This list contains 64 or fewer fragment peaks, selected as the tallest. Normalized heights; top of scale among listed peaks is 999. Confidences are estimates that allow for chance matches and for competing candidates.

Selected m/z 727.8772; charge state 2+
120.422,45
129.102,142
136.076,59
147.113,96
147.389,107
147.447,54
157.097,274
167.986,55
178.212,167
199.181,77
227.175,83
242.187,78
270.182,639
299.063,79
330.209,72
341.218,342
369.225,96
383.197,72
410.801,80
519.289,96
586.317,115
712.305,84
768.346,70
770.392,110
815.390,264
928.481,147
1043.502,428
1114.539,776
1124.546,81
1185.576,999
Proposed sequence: [Carbamyl]-LIAADLTTHEAEK
P(correct): 75%
Neutral mass: 1453.740 Da
Peak labels: 129.102 = a(1) | 147.113 = y(1) | 157.097 = b(1) | 242.187 = a(2) | 270.182 = b(2) | 341.218 = b(3) | 815.390 = y(7) | 928.481 = y(8) | 1043.502 = y(9) | 1114.539 = y(10) | 1185.576 = y(11)

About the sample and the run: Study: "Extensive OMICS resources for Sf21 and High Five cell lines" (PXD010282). Organisms in this study: Spodoptera frugiperda and Trichoplusia ni. For digestion, trypsin was used. Fragment peaks have been charge-reduced to 1+ wherever their charge could be determined.